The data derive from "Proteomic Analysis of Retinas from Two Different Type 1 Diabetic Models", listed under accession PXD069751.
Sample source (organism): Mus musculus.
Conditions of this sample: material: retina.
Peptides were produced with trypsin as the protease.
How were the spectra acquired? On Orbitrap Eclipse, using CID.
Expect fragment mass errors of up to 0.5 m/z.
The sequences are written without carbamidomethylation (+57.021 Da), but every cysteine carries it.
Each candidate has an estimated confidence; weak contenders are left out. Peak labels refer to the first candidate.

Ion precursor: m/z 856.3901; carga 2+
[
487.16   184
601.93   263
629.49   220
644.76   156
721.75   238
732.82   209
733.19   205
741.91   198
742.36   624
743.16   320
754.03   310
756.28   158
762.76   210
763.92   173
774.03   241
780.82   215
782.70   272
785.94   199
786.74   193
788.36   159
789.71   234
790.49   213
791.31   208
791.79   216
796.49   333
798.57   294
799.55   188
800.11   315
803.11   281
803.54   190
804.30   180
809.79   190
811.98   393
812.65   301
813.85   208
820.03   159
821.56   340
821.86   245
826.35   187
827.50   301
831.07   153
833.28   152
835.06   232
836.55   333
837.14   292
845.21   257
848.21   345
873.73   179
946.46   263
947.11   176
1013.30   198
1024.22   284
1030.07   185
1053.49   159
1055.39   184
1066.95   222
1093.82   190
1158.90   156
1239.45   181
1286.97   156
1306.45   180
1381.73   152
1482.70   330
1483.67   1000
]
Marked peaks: 811.98: y7+, 1024.22: y9+, 803.11: b7+, 848.21: p-NH3++
What it could be:
1. [-17.0265]-QLNTTFDPECPGPPR: very likely
PTMs: cyclisation to pyroglutamate on the N-terminus
Monoisotopic mass: 1710.7672 Da
Matched intensity: 8%
Neutral mass: 1710.766 Da
Order not fixed by the main ion series: Q1-F6, E9-R15